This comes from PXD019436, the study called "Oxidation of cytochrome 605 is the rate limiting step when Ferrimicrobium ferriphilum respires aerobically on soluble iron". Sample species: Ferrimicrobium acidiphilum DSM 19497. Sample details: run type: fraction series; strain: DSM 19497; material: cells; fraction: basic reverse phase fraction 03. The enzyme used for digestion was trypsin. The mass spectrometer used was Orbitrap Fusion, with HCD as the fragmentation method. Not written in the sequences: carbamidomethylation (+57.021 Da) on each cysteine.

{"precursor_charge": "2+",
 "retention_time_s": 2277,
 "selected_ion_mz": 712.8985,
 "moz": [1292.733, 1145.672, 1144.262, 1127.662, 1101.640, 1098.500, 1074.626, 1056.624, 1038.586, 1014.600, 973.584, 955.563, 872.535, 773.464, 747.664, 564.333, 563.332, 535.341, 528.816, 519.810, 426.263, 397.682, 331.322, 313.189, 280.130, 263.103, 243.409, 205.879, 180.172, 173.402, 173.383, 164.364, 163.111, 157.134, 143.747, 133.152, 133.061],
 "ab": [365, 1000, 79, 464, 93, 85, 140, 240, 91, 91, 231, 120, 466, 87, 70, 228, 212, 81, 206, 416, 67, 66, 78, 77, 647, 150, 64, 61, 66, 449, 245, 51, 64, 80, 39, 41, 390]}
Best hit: AIQIHPLVTTAFN (0.99)
Mods: none
Elemental formula: C66H105N17O18
Mass error: +0.1 ppm
Bond coverage: 9 of 12
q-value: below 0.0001
From protein: DNA-directed RNA polymerase subunit beta' (rpoC, A0A0D8FX28)
Neutral mass: 1423.782 Da
Peptide ends: one end was not made by the enzyme
Order taken from the database: A1-Q3, P6-L7
Annotated peaks: 133.061 (y1 +N), 280.130 (y2 +F), 313.189 (b3 +AIQ), 426.263 (b4 +I), 563.332 (b5 +H), 773.464 (b7 +PL), 872.535 (b8 +V), 973.584 (b9 +T), 1074.626 (b10 +T), 1145.672 (b11 +A), 1292.733 (b12 +F), 263.103 (y2-NH3), 955.563 (b9-H2O), 1056.624 (b10-H2O), 528.816 (b10-H2O²⁺), 1127.662 (b11-H2O), 564.333 (b11-H2O²⁺), 157.134 (a2)